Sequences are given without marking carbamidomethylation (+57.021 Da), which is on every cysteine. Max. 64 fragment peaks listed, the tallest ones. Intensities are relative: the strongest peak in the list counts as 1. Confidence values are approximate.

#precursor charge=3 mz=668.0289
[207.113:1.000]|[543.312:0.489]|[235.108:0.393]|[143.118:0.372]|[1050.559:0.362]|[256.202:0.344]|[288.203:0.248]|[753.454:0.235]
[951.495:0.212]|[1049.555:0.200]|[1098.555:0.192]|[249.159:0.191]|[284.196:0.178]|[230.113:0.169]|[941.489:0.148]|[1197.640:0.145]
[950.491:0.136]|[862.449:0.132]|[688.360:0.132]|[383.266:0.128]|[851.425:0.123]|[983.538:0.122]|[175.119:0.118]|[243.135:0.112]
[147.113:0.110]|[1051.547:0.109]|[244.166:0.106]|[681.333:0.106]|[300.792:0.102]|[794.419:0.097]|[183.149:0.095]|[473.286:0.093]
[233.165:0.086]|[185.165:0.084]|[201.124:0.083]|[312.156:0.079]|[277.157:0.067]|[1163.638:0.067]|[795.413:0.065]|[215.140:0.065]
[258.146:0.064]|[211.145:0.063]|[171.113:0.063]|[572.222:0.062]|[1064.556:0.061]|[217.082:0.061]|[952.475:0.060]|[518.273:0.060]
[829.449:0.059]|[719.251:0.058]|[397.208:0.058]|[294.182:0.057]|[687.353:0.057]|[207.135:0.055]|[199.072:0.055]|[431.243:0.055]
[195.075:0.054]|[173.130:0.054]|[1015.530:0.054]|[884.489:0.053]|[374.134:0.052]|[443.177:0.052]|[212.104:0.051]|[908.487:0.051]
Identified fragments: y1 = 147.113; a2 = 207.113; b2 = 235.108; y2-H2O = 258.146; PGIE internal = 397.208; N[Deamidated]TEP internal = 443.177; y5 = 543.312; y7 = 753.454; y16 2+ = 884.489; y9 = 983.538; y11 = 1197.640
What it could be:
* SFLESLKVN[Deamidated]TEPLPGIEK | 90%
Molecular formula: C91H148N20O30
Calculated mass: 2001.0670 Da
Explained intensity: 31%
Order not fixed by the main ion series: S1-F2, L3-K7, V8-N9, T10-E11, P12-L13, P14-E17

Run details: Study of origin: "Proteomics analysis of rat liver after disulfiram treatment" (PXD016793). Source organism: Rattus norvegicus. Sample details: strain: Sprague-Dawley; material: liver; treatment: none (standard diet alone); dose: 0 mg/kg body weight; medium: standard diet; time: 12 weeks. The digest was prepared with trypsin. MS2 spectra: HCD, acquired on Q Exactive.